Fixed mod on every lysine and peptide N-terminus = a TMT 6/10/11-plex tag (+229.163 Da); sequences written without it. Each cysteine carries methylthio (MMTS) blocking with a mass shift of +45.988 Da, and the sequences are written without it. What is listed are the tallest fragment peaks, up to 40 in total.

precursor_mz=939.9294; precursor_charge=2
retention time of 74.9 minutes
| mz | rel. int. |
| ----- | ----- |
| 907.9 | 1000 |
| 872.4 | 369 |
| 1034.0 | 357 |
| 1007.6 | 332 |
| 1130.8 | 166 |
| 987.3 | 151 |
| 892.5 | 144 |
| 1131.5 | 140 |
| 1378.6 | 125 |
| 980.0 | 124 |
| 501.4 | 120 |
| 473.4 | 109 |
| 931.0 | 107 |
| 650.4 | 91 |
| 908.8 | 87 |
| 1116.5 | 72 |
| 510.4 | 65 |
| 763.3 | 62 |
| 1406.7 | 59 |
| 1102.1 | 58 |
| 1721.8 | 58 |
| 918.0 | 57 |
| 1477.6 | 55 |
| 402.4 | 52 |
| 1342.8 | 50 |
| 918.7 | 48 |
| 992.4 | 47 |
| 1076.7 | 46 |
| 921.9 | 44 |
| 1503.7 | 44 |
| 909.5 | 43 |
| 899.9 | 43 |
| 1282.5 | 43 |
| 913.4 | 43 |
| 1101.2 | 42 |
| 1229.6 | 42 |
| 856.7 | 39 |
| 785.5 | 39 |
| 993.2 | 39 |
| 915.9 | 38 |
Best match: TAVCIEN(deam)SCMEK (prob. 0.99)
Mods: deamidation on N7
Calculated monoisotopic mass: 1877.8471 Da
Intensity explained: 42%
Bonds covered: 8 of 11
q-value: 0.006
Organism: Homo sapiens
Precursor neutral mass: 1877.844 Da
Marked peaks: y4 at 785.5 | y5 at 872.4 | y6 at 987.3 | y7 at 1116.5 | y8 at 1229.6 | y9 at 1378.6 | y10 at 1477.6 | b2 at 402.4 | b3 at 501.4 | b4 at 650.4 | b5 at 763.3 | b6 at 892.5 | b7 at 1007.6 | b11 at 1503.7 | b8-H2O at 1076.7 | a3 at 473.4 | parent-H2O^2+ at 931.0

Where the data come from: Sample source (organism): Homo sapiens. The proteins had been digested by trypsin. Fragment spectra were generated by CID and measured on Orbitrap Fusion Lumos. Fragment m/z values are accurate only to about 0.5.